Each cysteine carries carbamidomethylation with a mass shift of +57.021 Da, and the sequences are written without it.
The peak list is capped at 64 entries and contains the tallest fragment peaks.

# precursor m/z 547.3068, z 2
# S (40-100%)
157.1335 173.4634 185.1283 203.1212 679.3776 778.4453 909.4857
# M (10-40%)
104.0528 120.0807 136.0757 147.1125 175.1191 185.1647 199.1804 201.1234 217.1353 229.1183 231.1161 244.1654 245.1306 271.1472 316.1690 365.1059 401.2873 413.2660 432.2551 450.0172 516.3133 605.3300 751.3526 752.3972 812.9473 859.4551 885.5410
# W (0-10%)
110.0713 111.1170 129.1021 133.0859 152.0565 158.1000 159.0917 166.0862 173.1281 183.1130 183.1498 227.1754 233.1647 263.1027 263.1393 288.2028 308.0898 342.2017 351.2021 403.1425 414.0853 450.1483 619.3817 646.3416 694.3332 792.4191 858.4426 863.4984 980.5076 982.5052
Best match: ALMVYDLLR (confidence 99%)
Mods: none | Elemental formula: C50H84N12O13S | Calculated monoisotopic mass: 1092.6002 Da | Precursor mass error: -1.0 ppm | Share of listed intensity explained: 60% | Cleavages seen: 7 of 8 | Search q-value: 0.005 | Precursor neutral mass: 1092.599 Da | Order not shown by the fragments: A1-L2
Annotated peaks: immonium M = 104.0528, immonium Y = 136.0757, a(2) = 157.1335, y(1) = 175.1191, b(2) = 185.1283, int. LL-CO = 199.1804, int. DL-CO = 201.1234, int. MV-CO = 203.1212, int. LM-CO = 217.1353, int. LL = 227.1754, int. DL = 229.1183, int. MV = 231.1161, int. LM = 245.1306, int. VY = 263.1393, y(2) = 288.2028, b(3) = 316.1690, int. DLL = 342.2017, y(3) = 401.2873, y(4) = 516.3133, y(5) = 679.3776, y(6) = 778.4453, y(7) = 909.4857

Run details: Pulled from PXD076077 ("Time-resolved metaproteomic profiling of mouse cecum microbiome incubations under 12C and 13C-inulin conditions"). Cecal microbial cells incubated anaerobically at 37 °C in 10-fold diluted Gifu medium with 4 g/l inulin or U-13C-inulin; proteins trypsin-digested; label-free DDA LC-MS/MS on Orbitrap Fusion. The proteins underwent trypsin digestion. Setup: Orbitrap Fusion, HCD.